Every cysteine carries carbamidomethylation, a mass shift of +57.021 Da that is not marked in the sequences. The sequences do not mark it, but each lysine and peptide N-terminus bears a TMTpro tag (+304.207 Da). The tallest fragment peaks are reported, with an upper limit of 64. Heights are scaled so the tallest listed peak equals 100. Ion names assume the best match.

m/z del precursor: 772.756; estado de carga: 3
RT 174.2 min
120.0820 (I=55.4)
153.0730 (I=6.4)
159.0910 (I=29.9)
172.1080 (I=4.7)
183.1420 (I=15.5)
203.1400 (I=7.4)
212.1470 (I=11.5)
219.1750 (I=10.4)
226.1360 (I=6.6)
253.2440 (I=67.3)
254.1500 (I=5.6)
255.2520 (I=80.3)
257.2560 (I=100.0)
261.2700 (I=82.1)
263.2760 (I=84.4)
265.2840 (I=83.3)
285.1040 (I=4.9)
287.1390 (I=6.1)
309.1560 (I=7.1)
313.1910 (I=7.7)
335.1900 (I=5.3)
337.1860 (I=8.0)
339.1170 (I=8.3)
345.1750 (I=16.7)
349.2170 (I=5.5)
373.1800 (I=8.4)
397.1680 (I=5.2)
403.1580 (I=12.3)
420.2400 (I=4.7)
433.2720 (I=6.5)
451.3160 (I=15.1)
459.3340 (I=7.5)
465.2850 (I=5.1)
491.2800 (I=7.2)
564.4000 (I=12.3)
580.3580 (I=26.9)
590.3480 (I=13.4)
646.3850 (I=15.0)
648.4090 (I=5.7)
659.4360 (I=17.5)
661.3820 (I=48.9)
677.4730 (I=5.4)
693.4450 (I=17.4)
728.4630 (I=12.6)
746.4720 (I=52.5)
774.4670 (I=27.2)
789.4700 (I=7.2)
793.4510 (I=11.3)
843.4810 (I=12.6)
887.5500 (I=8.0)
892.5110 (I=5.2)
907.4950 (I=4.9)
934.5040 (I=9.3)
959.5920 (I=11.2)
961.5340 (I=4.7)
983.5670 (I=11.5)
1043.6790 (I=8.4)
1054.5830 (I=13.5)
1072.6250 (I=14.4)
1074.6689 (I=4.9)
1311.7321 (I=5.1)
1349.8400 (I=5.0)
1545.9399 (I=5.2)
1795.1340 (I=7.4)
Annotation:
451.3160	y1+
580.3580	y2+
693.4450	y3+
420.2400	b1+
491.2800	b2+
590.3480	b3+
661.3820	b4+
774.4670	b5+
934.5040	b6+
746.4720	a5+
120.0820	imm. F
159.0910	imm. W
ID: DAVALCELFNWLEK
How sure: 99%
Alternatives: none
Elemental formula: C94[13C]14H168N20[15N]4O29S | Share of listed intensity explained: 26% | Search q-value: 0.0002 | From protein: Xaa-Pro aminopeptidase 1 (Xpnpep1, A0A8C2MYB7) | Location: 385-398 | Neutral mass: 2315.246 Da | Order taken from the database: E7-W11

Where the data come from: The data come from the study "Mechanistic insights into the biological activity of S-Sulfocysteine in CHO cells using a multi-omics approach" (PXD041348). Derived from Cricetulus griseus. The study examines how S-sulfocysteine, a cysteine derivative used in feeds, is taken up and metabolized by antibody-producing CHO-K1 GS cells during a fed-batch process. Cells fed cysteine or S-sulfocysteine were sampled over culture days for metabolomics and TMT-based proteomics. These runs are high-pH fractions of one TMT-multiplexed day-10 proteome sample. Conditions of this sample: run type: fraction series; strain: CHO-K1 GS; material: cells; extract: tryptic peptides, high pH reversed-phase fraction; fraction: fraction 4. Enzymatic digestion was performed using trypsin. For these measurements the instrument was timsTOF Pro.